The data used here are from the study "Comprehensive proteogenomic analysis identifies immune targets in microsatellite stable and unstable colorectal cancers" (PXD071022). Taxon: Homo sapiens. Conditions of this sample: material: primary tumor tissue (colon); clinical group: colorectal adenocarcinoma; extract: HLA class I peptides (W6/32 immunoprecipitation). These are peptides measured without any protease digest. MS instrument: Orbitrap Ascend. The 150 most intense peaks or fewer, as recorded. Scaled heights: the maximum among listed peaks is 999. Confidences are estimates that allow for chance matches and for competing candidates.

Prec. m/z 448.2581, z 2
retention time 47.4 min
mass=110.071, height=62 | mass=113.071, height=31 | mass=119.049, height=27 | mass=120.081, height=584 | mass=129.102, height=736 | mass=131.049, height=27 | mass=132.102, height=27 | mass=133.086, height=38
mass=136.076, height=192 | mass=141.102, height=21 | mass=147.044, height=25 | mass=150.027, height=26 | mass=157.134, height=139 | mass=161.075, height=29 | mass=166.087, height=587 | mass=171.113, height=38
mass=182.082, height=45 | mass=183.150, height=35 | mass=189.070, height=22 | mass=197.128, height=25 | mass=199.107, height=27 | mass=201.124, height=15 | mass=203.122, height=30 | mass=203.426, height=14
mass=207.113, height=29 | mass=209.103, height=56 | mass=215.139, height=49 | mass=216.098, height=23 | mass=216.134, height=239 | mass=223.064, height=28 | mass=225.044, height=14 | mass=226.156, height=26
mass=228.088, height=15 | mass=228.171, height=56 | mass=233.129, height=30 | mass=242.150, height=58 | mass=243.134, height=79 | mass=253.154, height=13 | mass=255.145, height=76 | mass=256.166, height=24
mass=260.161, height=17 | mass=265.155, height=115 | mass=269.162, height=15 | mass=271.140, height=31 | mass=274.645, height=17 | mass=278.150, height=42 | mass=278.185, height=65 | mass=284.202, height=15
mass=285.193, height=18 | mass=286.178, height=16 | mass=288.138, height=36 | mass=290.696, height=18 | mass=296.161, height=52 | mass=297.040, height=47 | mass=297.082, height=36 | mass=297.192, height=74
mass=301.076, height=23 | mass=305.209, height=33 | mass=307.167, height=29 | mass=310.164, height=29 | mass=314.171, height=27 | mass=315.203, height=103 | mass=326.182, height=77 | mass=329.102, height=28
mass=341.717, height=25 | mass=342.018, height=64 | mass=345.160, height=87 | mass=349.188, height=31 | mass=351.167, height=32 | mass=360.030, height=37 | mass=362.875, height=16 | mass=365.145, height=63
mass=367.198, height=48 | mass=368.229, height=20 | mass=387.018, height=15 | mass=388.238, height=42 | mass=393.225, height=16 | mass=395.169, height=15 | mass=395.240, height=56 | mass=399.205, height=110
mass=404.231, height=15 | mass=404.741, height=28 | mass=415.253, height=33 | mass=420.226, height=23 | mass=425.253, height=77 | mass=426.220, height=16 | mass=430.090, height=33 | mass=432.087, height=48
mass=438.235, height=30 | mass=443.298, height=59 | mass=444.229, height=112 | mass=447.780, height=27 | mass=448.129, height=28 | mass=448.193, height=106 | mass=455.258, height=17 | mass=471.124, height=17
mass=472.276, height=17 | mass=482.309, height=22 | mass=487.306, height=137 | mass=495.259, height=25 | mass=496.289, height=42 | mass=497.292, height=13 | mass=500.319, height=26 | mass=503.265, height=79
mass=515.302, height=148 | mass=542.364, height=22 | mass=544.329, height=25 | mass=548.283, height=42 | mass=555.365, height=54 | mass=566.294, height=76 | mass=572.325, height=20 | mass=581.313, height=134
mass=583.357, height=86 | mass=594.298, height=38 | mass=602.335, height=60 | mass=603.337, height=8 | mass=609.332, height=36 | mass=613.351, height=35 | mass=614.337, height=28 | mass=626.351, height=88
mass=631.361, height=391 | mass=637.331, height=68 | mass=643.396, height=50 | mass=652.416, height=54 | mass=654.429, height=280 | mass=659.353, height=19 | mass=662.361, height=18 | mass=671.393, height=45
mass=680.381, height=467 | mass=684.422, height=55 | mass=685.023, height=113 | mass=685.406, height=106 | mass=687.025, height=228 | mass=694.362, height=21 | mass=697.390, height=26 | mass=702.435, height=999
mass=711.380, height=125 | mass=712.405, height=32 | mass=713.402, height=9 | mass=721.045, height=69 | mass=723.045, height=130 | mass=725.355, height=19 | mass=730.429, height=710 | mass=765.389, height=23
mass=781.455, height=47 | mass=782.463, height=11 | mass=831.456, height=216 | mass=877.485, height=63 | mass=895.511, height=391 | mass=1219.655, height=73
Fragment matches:
ion	m/z
F immonium	120.081
y1	166.087
b2-17	199.107
b2	216.134
b5-17^2	242.150
y2	265.155
internal VKG	285.193
internal GMV	288.138
b3-18	297.192
b3	315.203
y7^2	404.741
b4	443.298
b5-18	482.309
b5	500.319
y5	581.313
b6-18	613.351
b6-17	614.337
b6	631.361
y6	680.381
a7	702.435
b7	730.429
precursor	895.511
Proposed sequence: SKVKGMVF
Match confidence: confident, 99%
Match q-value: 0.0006; From protein: Nucleolar RNA helicase 2 (DDX21, Q9NR30); Position in protein: 667-674; Protein's organism: Homo sapiens; Neutral mass: 894.502 Da; Stretches of unproven order: none
Likely co-fragmented peptide: AQAPPTAQL, charge 2, m/z 448.75; its peaks: y1 132.102, y2 260.161, b3 271.140, b6 566.294, y6 626.351, b7 637.331, y7 697.390, b8 765.389